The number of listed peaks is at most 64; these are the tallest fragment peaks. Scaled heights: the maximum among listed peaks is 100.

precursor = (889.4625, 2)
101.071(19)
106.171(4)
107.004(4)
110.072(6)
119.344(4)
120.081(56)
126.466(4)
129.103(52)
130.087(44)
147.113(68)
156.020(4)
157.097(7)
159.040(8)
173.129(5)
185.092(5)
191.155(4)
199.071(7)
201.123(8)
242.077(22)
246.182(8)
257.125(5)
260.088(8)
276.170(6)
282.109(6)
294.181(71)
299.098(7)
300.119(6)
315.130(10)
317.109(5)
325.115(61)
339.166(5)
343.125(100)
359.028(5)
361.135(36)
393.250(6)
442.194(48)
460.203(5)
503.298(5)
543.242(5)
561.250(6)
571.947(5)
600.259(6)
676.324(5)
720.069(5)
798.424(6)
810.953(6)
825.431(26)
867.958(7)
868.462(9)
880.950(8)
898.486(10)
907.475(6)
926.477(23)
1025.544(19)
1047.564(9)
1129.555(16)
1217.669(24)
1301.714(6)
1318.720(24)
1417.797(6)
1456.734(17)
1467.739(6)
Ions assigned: 147.113 is y1 +K, 294.181 is y2 +F, 393.250 is y3 +V, 1047.564 is y9, 1217.669 is y11 +GL, 1318.720 is y12 +T, 1417.797 is y13 +V, 159.040 is b1 +(carb)-D, 260.088 is b2 +T, 361.135 is b3 +T, 460.203 is b4 +V, 561.250 is b5 +T, 1129.555 is b11, 129.103 is y1-H2O, 130.087 is y1-NH3, 276.170 is y2-H2O, 503.298 is y4-H2O, 242.077 is b2-H2O, 343.125 is b3-H2O, 442.194 is b4-H2O, 543.242 is b5-H2O, 600.259 is b6-H2O, 926.477 is b9-H2O, 880.950 is prec-NH3^2, 173.129 is TV-CO internal, 201.123 is TV internal, 257.125 is QQ internal, 101.071 is Q immonium, 120.081 is F immonium
Interpretation: (carb)-DTTVTGLGRGQQQVFK
Probability: 0.90
Alternative assignments: none in contention
Modified residues: carbamylation on the N-terminus | Elemental formula: C75H124N24O26 | Error: -0.8 ppm | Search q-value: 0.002 | Protein: Trifunctional enzyme subunit alpha, mitochondrial (Hadha, Q8BMS1) | Protein's organism: Mus musculus | Order not fixed by the main ion series: G6-L7, G8-Q11

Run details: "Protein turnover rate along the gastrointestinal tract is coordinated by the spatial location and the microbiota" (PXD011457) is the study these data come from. The biological source of the sample is Mus musculus. Sample conditions: fraction: SAX fraction pH 11. Enzyme used for proteolysis: trypsin. Fragmentation mode: HCD.